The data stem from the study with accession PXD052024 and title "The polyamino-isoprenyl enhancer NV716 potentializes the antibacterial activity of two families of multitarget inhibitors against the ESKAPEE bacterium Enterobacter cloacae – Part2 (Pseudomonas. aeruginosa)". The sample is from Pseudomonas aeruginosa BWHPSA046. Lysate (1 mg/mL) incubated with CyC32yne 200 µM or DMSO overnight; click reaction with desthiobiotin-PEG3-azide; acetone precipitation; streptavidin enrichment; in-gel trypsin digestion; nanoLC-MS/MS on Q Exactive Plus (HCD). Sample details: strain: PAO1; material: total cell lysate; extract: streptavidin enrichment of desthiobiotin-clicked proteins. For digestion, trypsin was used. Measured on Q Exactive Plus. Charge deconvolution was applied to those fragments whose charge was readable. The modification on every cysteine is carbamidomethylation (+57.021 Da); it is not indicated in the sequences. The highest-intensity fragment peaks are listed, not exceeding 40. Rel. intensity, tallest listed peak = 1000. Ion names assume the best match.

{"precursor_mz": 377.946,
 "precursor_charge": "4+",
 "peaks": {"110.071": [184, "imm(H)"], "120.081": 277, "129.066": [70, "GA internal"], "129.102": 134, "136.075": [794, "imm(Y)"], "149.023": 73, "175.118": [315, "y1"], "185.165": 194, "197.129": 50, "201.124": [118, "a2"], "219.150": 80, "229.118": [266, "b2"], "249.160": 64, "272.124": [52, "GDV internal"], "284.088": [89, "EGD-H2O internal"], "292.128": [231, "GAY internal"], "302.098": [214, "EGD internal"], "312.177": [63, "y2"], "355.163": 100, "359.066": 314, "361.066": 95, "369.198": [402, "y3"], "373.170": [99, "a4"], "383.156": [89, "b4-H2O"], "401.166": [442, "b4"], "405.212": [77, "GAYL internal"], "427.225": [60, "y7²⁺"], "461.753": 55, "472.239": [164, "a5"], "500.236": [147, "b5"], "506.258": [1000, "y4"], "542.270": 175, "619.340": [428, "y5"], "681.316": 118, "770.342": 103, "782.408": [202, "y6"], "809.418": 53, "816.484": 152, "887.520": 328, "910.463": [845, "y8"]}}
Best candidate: VEGDVVGAYLHGHR
Reliability: 0.99
Bond coverage: 11 of 13; From protein: Elongation factor Ts (tsf, O82851); Residues: 140-153; Precursor neutral mass: 1507.755 Da; Order taken from the database: V1-E2, G3-D4